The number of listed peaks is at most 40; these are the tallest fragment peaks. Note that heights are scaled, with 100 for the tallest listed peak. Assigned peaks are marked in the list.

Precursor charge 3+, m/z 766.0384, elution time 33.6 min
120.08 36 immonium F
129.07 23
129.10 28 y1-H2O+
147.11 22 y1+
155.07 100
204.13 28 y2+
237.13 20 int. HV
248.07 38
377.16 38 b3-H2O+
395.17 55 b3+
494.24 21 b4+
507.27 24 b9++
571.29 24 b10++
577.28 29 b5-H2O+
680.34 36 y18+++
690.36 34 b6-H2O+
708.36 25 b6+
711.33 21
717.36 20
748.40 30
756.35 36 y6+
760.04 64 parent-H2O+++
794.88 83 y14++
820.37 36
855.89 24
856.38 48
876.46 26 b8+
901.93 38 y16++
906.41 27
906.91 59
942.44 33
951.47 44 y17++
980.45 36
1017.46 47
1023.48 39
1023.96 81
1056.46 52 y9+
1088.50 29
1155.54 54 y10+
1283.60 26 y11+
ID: EQHVTIPAHQVNADFFEEGK
Confidence: 0.99
Alternative assignments: none close
Molecular formula: C102H150N28O33 | Monoisotopic mass: 2295.0920 Da | Precursor error: +0.6 ppm | Matched intensity: 55% | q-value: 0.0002 | Precursor neutral mass: 2295.093 Da | Order not fixed by the main ion series: E1-Q2, T5-I6, P7-A8, N12-D14, F15-E18

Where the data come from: Digestion protease: trypsin. Acquisition: HCD on LTQ Orbitrap Elite.